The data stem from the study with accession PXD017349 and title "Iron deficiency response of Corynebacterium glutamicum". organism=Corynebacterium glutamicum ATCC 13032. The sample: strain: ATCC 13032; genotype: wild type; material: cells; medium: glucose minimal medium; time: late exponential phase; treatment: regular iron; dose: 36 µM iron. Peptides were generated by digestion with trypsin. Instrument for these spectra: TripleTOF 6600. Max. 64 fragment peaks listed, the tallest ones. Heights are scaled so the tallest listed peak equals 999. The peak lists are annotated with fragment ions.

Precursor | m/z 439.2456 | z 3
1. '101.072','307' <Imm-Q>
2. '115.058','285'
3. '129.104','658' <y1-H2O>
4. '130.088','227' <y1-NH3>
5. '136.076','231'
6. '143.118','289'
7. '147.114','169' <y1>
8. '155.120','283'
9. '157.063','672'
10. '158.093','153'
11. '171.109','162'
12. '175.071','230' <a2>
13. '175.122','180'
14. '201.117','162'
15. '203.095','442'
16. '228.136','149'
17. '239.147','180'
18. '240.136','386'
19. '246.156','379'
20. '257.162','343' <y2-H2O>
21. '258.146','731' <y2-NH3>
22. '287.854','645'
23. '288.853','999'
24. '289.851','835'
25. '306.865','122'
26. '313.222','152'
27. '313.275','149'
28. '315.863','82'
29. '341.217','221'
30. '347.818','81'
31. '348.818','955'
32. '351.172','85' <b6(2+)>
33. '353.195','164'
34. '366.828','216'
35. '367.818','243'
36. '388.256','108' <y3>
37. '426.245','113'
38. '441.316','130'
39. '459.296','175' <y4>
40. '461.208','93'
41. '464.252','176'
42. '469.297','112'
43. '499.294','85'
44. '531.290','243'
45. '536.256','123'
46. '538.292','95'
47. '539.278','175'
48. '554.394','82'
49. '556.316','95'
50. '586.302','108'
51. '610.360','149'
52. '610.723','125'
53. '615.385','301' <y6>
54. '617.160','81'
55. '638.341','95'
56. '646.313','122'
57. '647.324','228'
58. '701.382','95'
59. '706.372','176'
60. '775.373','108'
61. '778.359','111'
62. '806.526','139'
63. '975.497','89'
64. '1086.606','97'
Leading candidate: SDQEKLGVAIQK 90%
Bonds covered: 4 of 11
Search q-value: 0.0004
Taxon: Corynebacterium glutamicum